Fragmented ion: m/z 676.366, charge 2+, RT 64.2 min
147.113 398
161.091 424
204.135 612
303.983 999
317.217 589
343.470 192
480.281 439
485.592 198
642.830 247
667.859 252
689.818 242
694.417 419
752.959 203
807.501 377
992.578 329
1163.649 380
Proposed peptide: TSGNGQLTLYLGK
Confidence: confident, 99%
Also possible: none close
Modified residues: none
Theoretical neutral mass: 1350.7143 Da
Cleavages seen: 8 of 12
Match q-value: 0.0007
From protein: Arrestin 3a, retinal (X-arrestin) isoform X1 (arr3a, A0AC58GJK7)
Precursor neutral mass: 1350.717 Da
Order not fixed by the main ion series: T1-S2, G3-N4, G5-Q6, T8-L9
What each peak is: 204.135 = y2; 317.217 = y3; 480.281 = y4; 161.091 = a2; 694.417 = y6; 147.113 = y1; 1163.649 = y11; 807.501 = y7; 992.578 = y9; 667.859 = prec-NH3²⁺

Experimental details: The origin of the sample is Danio rerio. Study of the role of Bbs1/BBSome in zebrafish photoreceptor outer segment protein composition. Outer segments were mechanically isolated and sucrose-gradient enriched from adult (5 month) zygotic bbs1 mutants and wild-type sibling controls (4 pooled samples each) and analysed by label-free quantitative proteomics. Recorded for this sample: material: photoreceptor outer segments (retina); genotype: wild type sibling; time: adult, 5 months; extract: sucrose gradient enriched outer segments. Enzyme: trypsin. Fragmentation was carried out by HCD, with Q Exactive HF as the instrument.